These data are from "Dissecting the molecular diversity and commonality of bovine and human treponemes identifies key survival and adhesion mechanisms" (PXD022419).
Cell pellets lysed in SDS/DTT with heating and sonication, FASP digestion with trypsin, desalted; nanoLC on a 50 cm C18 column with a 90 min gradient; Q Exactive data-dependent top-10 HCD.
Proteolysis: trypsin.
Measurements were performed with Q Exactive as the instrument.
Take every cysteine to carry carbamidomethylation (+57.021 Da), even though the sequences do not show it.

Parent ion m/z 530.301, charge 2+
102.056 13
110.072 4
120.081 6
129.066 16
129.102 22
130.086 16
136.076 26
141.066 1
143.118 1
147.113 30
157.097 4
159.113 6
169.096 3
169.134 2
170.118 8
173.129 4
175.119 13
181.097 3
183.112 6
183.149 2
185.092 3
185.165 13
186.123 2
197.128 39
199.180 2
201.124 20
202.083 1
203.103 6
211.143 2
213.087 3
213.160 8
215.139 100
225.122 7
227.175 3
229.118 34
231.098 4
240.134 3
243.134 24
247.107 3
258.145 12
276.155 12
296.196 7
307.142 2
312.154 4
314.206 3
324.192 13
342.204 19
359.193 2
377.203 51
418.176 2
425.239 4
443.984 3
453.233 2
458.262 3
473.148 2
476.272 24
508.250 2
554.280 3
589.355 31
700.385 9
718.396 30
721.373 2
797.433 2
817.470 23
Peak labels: 147.11 (y1 +K); 276.16 (y2 +E); 377.20 (y3 +T); 476.27 (y4 +V); 589.36 (y5 +I); 718.40 (y6 +E); 817.47 (y7 +V); 243.13 (b2 +EI); 342.20 (b3 +V); 129.10 (y1-18); 130.09 (y1-17); 258.15 (y2-18); 359.19 (y3-18); 458.26 (y4-18); 700.39 (y6-18); 225.12 (b2-18); 324.19 (b3-18); 453.23 (b4-18); 102.06 (a1); 215.14 (a2); 314.21 (a3); 173.13 (internal VT-28); 183.11 (internal VT-18); 185.17 (internal IV-28); 201.12 (internal VT); 203.10 (internal TE-28); 213.09 (internal TE-18); 213.16 (internal IV); 229.12 (internal VE); 231.10 (internal TE)
Call: EIVEIVTEK - 0.99
Intensity explained: 74% | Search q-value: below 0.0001 | Measured neutral mass: 1058.587 Da | Residues whose order the peaks leave open: E1-I2